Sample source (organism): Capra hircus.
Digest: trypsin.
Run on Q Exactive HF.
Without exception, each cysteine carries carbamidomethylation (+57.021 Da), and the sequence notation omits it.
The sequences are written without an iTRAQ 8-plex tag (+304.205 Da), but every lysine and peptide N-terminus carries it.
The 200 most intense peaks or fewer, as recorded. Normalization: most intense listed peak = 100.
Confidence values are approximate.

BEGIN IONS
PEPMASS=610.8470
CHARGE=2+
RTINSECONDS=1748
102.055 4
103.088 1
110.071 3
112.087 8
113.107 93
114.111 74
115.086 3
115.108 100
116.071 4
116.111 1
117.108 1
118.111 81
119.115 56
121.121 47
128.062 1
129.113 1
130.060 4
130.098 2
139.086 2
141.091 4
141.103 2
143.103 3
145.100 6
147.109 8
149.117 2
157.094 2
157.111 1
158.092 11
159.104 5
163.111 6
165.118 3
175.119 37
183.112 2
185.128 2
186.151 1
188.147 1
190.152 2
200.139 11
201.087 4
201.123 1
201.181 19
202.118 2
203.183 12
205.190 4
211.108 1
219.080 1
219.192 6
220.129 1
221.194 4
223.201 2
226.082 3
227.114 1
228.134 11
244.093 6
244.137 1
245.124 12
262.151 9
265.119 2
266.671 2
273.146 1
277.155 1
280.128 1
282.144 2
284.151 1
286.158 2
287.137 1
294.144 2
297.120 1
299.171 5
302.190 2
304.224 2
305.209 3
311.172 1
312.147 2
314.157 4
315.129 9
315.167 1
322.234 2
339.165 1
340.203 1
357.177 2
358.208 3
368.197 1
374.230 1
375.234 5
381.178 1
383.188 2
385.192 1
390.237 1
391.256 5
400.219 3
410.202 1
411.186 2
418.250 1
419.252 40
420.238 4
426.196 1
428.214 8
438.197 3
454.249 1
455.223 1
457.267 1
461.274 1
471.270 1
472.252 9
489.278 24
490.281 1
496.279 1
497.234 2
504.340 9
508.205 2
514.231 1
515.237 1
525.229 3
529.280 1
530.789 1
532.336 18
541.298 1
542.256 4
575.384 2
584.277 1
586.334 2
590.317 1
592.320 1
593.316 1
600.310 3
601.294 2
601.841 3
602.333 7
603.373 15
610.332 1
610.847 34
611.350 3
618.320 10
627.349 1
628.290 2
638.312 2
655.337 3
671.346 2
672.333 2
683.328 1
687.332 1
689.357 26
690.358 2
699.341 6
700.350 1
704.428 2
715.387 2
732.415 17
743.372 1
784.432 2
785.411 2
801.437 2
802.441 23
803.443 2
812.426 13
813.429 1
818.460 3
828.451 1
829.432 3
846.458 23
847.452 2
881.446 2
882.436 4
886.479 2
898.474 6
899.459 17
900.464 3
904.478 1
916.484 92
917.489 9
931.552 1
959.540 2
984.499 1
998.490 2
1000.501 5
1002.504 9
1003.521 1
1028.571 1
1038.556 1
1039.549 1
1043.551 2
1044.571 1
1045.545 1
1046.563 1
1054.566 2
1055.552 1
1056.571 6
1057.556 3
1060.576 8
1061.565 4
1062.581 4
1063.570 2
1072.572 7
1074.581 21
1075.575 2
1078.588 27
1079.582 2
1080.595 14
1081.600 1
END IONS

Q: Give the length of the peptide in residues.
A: 8 residues in total.

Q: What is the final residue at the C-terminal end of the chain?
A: Arginine, written R.

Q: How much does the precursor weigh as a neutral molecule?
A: Subtract 1.00728 from the m/z and multiply the result by 2: 1219.679 Da.

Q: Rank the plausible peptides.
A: NLAENISR
Certainty: confident

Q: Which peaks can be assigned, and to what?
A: 175.119: y1, 262.151: y2, 375.234: y3, 489.278: y4, 618.320: y5, 689.357: y6, 802.441: y7, 419.252: b1, 532.336: b2, 603.373: b3, 732.415: b4, 846.458: b5, 959.540: b6, 1046.563: b7, 158.092: y1-NH3, 244.137: y2-H2O, 245.124: y2-NH3, 358.208: y3-NH3, 471.270: y4-H2O, 472.252: y4-NH3, 600.310: y5-H2O, 601.294: y5-NH3, 671.346: y6-H2O, 672.333: y6-NH3, 784.432: y7-H2O, 785.411: y7-NH3, 715.387: b4-NH3, 828.451: b5-H2O, 829.432: b5-NH3, 1028.571: b7-H2O, 391.256: a1, 504.340: a2, 575.384: a3, 818.460: a5, 931.552: a6, 601.841: precursor-H2O²⁺, 602.333: precursor-NH3²⁺, 610.847: precursor²⁺, 183.112: internal IS-H2O, 185.128: internal LA, 200.139: internal NI-CO, 201.087: internal AE, 201.123: internal IS, 226.082: internal EN-H2O, 228.134: internal NI, 244.093: internal EN, 297.120: internal AEN-H2O, 315.129: internal AEN, 315.167: internal NIS, 339.165: internal ENI-H2O, 357.177: internal ENI, 428.214: internal LAEN, 102.055: E immonium, 112.087: R-NH3 immonium, 129.113: R immonium, 113.107: reporter ion, 114.111: reporter ion, 115.108: reporter ion, 116.111: reporter ion, 117.108: reporter ion, 118.111: reporter ion, 119.115: reporter ion, 121.121: reporter ion, 490.281: y4 isotope, 611.350: precursor²⁺ isotope, 690.358: y6 isotope, 803.443: y7 isotope